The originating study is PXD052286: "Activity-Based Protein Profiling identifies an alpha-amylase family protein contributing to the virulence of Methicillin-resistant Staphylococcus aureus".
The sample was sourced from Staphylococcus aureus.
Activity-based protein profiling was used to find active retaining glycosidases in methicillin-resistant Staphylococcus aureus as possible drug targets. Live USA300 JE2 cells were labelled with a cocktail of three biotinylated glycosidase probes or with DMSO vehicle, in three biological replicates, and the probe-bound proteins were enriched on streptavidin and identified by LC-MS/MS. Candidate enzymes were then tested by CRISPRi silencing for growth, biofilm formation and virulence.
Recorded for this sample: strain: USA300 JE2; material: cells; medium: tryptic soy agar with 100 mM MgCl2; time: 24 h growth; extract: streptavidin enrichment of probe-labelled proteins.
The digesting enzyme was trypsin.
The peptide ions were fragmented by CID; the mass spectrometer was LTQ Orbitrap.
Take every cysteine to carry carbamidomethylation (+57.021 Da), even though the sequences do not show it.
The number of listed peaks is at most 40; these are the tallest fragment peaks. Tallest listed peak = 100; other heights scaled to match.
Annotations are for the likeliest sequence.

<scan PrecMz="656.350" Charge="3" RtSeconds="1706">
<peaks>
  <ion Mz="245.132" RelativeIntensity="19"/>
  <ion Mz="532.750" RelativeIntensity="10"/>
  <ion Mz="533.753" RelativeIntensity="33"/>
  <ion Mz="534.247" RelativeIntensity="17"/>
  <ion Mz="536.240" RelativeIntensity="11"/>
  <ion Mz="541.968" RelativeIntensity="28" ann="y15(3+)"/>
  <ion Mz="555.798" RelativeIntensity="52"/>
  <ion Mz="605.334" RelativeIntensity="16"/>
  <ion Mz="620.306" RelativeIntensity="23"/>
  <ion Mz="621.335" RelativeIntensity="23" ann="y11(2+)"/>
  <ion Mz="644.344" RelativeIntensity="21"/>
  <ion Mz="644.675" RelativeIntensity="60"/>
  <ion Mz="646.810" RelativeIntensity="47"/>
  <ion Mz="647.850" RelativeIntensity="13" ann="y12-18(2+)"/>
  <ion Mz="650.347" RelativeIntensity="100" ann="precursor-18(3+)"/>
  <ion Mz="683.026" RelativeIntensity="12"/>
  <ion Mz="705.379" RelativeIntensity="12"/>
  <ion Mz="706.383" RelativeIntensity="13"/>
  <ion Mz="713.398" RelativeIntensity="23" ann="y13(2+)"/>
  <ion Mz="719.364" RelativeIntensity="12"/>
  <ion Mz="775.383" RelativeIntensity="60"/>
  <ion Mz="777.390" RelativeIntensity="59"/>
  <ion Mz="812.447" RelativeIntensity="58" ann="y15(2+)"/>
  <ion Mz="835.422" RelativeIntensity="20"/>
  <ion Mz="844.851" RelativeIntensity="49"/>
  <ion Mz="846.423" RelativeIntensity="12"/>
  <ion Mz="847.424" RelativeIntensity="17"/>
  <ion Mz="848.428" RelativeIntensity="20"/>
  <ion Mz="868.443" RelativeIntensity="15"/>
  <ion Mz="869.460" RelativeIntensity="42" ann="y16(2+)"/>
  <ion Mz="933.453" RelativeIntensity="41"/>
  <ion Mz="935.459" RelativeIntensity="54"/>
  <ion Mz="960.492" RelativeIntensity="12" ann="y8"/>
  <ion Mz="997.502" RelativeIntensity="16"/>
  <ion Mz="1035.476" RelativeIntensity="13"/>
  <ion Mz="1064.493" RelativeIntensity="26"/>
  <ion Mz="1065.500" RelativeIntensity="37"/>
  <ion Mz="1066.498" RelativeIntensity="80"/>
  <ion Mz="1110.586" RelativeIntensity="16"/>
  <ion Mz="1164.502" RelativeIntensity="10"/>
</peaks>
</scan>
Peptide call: QTNPTIAPLAGSHEVYIR [very likely, 90%]
Formula: C87H139N25O27
Theoretical neutral mass: 1966.0272 Da
Bonds covered: 5 of 17
Measured neutral mass: 1966.028 Da